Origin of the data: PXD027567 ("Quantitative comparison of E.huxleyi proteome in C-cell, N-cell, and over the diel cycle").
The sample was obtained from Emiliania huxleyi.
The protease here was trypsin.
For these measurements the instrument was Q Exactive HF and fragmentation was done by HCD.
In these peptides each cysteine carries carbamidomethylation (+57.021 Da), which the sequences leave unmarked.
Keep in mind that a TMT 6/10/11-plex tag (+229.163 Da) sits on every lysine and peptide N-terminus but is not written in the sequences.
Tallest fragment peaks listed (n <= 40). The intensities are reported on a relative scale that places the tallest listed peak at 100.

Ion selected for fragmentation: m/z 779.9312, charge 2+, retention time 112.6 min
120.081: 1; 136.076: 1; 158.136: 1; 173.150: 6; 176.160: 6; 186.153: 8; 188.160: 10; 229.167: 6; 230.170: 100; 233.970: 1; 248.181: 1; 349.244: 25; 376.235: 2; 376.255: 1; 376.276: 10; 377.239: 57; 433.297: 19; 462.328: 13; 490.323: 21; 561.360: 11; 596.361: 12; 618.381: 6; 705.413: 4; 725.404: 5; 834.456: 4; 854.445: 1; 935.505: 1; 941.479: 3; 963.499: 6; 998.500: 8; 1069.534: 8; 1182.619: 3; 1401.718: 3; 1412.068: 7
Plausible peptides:
  FIAGSEEYGK [99%]
Precursor error: +2.2 ppm; Explained intensity: 86%; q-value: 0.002; Measured neutral mass: 1557.848 Da; Cleavage: one end was not made by the enzyme; Stretches of unproven order: none
Peak annotations: F immonium (120.08) | Y immonium (136.08) | intact tag (230.17) | a1 (349.24) | y1 (376.28) | b1 (377.24) | y2 (433.30) | a2 (462.33) | b2 (490.32) | b3 (561.36) | y3 (596.36) | b4 (618.38) | b5 (705.41) | y4 (725.40) | b6 (834.46) | y5 (854.45) | a7 (935.51) | y6 (941.48) | b7 (963.50) | y7 (998.50) | y8 (1069.53) | y9 (1182.62)